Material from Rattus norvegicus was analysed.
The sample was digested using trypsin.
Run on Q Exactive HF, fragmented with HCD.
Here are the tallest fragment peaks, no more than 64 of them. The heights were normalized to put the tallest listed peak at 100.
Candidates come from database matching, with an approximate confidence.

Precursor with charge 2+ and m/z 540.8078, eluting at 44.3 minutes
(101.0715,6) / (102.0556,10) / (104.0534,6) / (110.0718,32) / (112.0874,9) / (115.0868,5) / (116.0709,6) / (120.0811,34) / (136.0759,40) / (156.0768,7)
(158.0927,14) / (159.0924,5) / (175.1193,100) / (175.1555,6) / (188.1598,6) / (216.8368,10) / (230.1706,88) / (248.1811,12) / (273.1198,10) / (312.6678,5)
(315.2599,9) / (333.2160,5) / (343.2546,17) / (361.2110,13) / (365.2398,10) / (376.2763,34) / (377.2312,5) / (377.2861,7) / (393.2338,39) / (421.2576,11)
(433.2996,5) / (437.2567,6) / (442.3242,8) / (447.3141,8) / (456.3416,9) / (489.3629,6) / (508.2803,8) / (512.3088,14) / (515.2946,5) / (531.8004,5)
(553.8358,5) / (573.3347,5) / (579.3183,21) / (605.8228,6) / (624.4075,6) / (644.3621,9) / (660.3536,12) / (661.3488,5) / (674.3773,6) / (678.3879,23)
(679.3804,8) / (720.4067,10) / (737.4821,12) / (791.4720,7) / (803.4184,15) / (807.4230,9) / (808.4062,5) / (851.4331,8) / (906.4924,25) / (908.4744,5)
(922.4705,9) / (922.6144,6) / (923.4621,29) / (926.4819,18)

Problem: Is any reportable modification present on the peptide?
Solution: Yes. Modification entry: a TMT 6/10/11-plex tag on the N-terminus.

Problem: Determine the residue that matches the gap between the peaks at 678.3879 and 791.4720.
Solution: The spacing comes out at 113.0841. That corresponds to leucine or isoleucine (L/I), residue mass 113.0841.

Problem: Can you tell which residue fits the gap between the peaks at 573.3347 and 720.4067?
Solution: A gap of 147.0720 fits phenylalanine (F), residue mass 147.0684.

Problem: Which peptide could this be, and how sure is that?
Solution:
- (tmt)-MFAVLDR, probability 99%

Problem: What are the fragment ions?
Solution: 104.0534 -> Imm-M; 112.0874 -> Imm-R-NH3; 120.0811 -> Imm-F; 158.0927 -> y1-NH3+; 175.1193 -> y1+; 230.1706 -> intact tag; 273.1198 -> y2-NH3+; 333.2160 -> a1+; 361.2110 -> b1+; 508.2803 -> b2+; 531.8004 -> prec-H2O++; 573.3347 -> y5+; 579.3183 -> b3+; 678.3879 -> b4+; 720.4067 -> y6+; 791.4720 -> b5+; 906.4924 -> b6+

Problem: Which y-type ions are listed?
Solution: y1, y5 and y6.